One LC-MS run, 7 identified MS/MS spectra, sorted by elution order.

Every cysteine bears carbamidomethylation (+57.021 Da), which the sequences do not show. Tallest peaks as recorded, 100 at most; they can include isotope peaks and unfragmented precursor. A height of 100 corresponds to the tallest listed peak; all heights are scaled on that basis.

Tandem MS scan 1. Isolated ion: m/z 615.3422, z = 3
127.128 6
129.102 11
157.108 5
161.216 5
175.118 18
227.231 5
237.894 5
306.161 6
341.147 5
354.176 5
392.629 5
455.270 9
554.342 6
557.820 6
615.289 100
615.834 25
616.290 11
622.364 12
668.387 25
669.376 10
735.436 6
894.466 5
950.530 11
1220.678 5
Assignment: RQAVVNPENTLFATKR
Reliability: 0.90
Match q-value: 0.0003
Neutral mass: 1843.005 Da
Fragment assignments: b6 668.387, y1 175.118, y5 622.364, y8 950.530, b4 455.270, y6 735.436, b5 554.342, b8 894.466, internal NPE 341.147, y1-H2O 157.108

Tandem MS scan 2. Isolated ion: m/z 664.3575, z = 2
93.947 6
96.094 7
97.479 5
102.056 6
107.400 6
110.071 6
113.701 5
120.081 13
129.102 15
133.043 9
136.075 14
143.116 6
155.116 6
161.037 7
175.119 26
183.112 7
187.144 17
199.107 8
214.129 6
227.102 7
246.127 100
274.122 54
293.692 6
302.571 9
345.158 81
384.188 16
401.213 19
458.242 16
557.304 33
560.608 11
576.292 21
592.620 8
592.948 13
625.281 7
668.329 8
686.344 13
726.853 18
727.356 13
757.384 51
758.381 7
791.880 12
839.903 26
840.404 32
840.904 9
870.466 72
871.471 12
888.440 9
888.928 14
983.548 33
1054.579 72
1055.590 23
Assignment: CIAIIAEGVPER
Reliability: 0.99
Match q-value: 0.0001
Neutral mass: 1326.700 Da
Fragment assignments: a2 246.127, b3 345.158, y8 870.466, y10 1054.579, b2 274.122, y7 757.384, y9 983.548, y5 557.304, y1 175.119, y10 iso1 1055.590, y3 401.213, y3-NH3 384.188, b4 458.242, y6 686.344, y8 iso1 871.471, a1 133.043, internal PE-CO 199.107, y6-H2O 668.329, internal PE 227.102, y7 iso1 758.381, immonium E 102.056

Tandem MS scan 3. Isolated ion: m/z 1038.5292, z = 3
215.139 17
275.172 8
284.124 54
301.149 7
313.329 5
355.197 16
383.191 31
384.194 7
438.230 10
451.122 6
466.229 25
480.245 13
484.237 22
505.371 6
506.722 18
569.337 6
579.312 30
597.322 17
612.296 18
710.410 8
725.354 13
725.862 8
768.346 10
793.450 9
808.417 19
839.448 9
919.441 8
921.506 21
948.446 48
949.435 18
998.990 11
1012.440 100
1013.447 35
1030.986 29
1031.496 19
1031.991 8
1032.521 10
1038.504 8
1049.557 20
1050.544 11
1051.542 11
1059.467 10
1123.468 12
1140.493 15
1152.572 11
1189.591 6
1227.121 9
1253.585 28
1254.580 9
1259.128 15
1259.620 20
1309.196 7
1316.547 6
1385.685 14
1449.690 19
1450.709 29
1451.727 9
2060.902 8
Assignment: TLPDAVTIIEPKEEQPVLQPM[Oxidation]SQDYGAK
Reliability: 0.90
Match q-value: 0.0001
Neutral mass: 3112.566 Da
Fragment assignments: y9 1012.440, internal PDA 284.124, y9 iso1 1013.447, internal PDAV 383.191, b6-H2O 579.312, y18 2+ 1030.986, y11 1253.585, internal EPKE 484.237, y22 2+ iso1 1259.620, y13 1449.690, y18 2+ iso1 1031.496, y9 2+ 506.722, internal PKEEQ 612.296, b6 597.322, b2 215.139, internal EPK 355.197, y22 2+ 1259.128, y10 1140.493, b5-H2O 480.245, y13 2+ 725.354, y10-NH3 1123.468, y4 438.230, y7 768.346, precursor-H2O 3+ 1032.521, y11 iso1 1254.580, y22-CH4SO 2+ 1227.121, b8-H2O 793.450, y18 2+ iso2 1031.991, y3 275.172, internal PDAV iso1 384.194

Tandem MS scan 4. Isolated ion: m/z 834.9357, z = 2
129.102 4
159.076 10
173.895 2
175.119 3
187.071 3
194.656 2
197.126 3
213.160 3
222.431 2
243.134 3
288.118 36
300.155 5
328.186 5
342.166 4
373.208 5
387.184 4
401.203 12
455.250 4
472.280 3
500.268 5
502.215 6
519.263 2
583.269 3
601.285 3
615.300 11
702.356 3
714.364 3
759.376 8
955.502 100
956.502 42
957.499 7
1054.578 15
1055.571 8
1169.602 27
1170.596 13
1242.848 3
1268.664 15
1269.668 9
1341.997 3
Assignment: TGEIVDVPVGPEMLGR
Reliability: 0.99
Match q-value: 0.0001
Neutral mass: 1667.857 Da
Fragment assignments: y9 955.502, y9 iso1 956.502, b3 288.118, y11 1169.602, y12 1268.664, y10 1054.578, y11 iso1 1170.596, b4 401.203, b6 615.300, b2 159.076, y12 iso1 1269.668, y7 759.376, y9 iso2 957.499, internal IVD 328.186, b5 500.268, internal GEI 300.155, a4 373.208, b7 714.364, y1 175.119, y6 702.356, internal VP 197.126, internal EI 243.134, internal IV 213.160, internal GE 187.071

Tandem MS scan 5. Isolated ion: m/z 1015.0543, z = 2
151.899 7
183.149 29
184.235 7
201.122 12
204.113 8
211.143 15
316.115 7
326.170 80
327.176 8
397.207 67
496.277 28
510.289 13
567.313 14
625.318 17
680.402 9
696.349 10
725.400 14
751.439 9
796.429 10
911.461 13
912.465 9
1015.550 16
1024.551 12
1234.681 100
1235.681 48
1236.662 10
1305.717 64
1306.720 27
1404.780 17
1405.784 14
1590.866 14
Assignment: EVPLDAVAPILCAGITVYK
Reliability: 0.99
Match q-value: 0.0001
Neutral mass: 2028.094 Da
Fragment assignments: y11 1234.681, b3 326.170, internal PLDA 397.207, y12 1305.717, y11 iso1 1235.681, internal PL-CO 183.149, internal PLDAV 496.277, y12 iso1 1306.720, y13 1404.780, b6 625.318, internal PL 211.143, y13 iso1 1405.784, internal PLDAVA 567.313, y15 1590.866, y8 911.461, y4 510.289, y9 1024.551, a2 201.122, y7 751.439, y8 iso1 912.465, y6 680.402, b3 iso1 327.176

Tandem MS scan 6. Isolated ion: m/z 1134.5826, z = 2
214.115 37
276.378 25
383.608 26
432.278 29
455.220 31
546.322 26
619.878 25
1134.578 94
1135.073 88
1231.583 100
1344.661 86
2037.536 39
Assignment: KNPDLENLLFDEFFNTAIK
Reliability: 0.90
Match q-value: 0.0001
Neutral mass: 2267.151 Da
Fragment assignments: y10 1231.583, y11 1344.661, b4 455.220, y4 432.278, y5 546.322

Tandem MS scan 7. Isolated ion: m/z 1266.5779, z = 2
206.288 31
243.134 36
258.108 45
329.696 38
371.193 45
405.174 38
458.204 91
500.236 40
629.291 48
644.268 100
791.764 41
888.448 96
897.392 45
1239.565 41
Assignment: EIEQFYSTQIEEM[Oxidation]PM[Oxidation]NVADLI
Reliability: 0.90
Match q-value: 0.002
Neutral mass: 2531.141 Da
Fragment assignments: internal PM[Oxidation]NVAD 644.268, y8 888.448, internal PM[Oxidation]NV 458.204, b5-H2O 629.291, internal IEQ 371.193, internal EQ 258.108, b7 897.392, b10 1239.565, b4 500.236, internal EQF 405.174, b2 243.134

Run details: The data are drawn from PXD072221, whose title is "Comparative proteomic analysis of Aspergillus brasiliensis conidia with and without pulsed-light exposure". Sampled organism(s): Aspergillus brasiliensis CBS 101740. Conditions of this sample: strain: CBS 101740; material: conidia; treatment: pulsed light; dose: 1.24 J/cm2. Digested with trypsin. Acquired on Q Exactive HF.